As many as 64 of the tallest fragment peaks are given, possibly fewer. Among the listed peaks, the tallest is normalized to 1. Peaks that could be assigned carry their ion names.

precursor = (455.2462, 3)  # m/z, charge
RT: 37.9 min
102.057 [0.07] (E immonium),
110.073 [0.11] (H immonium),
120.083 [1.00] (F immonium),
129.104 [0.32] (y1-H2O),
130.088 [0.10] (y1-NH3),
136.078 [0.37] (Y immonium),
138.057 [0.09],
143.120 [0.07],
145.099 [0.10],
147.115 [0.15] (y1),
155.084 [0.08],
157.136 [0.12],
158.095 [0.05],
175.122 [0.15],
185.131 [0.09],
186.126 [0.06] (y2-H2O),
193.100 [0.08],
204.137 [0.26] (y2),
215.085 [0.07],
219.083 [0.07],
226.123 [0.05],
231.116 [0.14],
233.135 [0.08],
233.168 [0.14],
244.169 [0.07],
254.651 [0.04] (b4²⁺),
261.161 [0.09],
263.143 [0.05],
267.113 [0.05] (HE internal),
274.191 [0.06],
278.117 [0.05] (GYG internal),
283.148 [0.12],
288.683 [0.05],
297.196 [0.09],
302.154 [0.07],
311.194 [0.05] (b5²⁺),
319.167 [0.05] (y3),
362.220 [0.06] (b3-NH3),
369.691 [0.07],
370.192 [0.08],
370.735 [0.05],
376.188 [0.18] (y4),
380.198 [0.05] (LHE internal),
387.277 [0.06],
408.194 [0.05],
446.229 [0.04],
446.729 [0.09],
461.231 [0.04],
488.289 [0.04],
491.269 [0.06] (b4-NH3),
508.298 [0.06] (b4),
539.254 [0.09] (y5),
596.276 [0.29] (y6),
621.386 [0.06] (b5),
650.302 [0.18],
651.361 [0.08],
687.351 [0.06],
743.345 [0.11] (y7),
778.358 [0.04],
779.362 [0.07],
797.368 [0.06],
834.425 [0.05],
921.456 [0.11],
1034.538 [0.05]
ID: KLHELFGYGDGK
Estimated confidence: 0.99
Competing matches: none
Modifications: none; Formula: C63H94N16O18; Theoretical neutral mass: 1362.6932 Da; Intensity explained: 53%; Protein: Mannose-6-phosphate isomerase (manA, A0A1D2LZA3); Taxon: Brochothrix thermosphacta; Observed mass: 1362.717 Da
Another precursor seems to contribute: IAM(+15.99)LSFSTHGSAK (3+, m/z 455.91): b2 at 185.13, y7 at 687.35, y8 at 834.43, y9 at 921.46, y10 at 1034.54

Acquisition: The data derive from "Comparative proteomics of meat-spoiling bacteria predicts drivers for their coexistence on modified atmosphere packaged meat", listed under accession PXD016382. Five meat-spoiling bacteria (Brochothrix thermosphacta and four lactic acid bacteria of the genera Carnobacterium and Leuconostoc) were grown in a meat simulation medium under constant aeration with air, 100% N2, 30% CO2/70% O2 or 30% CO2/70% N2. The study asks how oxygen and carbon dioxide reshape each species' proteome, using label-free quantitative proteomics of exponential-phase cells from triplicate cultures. Sample details: material: bacterial cells; medium: meat simulation medium; time: exponential growth phase. The peptides come from proteins digested with trypsin. The spectra come from Q Exactive HF-X, and fragmentation was by HCD.